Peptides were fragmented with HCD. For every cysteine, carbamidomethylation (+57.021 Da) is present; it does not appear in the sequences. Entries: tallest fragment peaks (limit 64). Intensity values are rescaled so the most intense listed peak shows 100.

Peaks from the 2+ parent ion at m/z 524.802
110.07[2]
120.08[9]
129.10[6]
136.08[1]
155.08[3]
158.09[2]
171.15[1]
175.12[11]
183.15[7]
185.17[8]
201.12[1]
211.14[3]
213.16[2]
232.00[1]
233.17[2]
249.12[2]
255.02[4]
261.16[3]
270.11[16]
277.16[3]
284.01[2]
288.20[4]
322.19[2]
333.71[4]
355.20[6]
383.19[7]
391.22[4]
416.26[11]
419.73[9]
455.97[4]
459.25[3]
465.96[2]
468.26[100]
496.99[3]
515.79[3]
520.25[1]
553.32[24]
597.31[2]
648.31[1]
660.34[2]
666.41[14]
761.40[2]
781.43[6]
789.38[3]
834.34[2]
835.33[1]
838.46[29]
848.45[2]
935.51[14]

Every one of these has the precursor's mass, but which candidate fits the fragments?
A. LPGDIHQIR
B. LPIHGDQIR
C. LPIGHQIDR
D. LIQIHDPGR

The answer is A.

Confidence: 99%
Peaks accounted for:
* 468.26 = y8++
* 838.46 = y7
* 553.32 = y4
* 270.11 = internal PGD
* 666.41 = y5
* 935.51 = y8
* 416.26 = y3
* 175.12 = y1
* 419.73 = y7++
* 183.15 = a2
* 383.19 = b4
* 355.20 = a4
* 781.43 = y6
* 333.71 = y5++
* 288.20 = y2
* 391.22 = y6++
* 515.79 = parent-H2O++
* 277.16 = y4++
* 211.14 = b2
* 155.08 = internal PG
* 459.25 = y8-H2O++
* 158.09 = y1-NH3
* 110.07 = immonium H
* 761.40 = b7
* 648.31 = internal PGDIHQ
* 520.25 = internal PGDIH